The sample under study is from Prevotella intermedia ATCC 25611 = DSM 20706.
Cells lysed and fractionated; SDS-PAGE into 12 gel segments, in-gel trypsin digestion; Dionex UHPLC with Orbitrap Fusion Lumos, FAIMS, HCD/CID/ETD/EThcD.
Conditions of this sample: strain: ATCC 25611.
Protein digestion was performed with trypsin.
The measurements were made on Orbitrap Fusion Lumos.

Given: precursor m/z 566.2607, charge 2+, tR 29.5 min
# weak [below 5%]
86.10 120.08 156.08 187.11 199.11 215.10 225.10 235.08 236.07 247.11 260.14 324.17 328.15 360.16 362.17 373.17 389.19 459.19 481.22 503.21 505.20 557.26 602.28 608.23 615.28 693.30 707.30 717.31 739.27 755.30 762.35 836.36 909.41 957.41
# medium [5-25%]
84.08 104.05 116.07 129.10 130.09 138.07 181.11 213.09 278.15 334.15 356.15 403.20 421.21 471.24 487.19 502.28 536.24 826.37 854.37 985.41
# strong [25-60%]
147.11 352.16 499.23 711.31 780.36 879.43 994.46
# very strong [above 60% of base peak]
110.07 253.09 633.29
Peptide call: HDVFPDE[+14.0157]MK 90%
Elemental formula: C50H74N12O16S; Theoretical neutral mass: 1130.5066 Da; Precursor error: +0.2 ppm; Intensity explained: 89%; Backbone bonds with an ion: 8 of 8; Residues whose order the peaks leave open: none
Peaks accounted for: K-NH3 immonium = 84.08; M immonium = 104.05; H immonium = 110.07; F immonium = 120.08; y1-H2O = 129.10; y1-NH3 = 130.09; y1 = 147.11; internal DV-CO = 187.11; internal PD = 213.09; internal DV = 215.10; a2 = 225.10; b2-H2O = 235.08; b2 = 253.09; y2-H2O = 260.14; y2 = 278.15; a3 = 324.17; b3-H2O = 334.15; b3 = 352.16; internal PDE[+14.0157] = 356.15; internal FPD = 360.16; internal DVF = 362.17; y3-H2O = 403.20; y3 = 421.21; a4 = 471.24; b4-H2O = 481.22; internal PDE[+14.0157]M = 487.19; b4 = 499.23; internal FPDE[+14.0157] = 503.21; y4 = 536.24; precursor-H2O^2 = 557.26; y5-H2O = 615.28; y5 = 633.29; b6-H2O = 693.30; b6 = 711.31; y6-H2O = 762.35; y6 = 780.36; a7 = 826.37; b7-H2O = 836.36; b7 = 854.37; y7 = 879.43; a8 = 957.41; b8 = 985.41; y8 = 994.46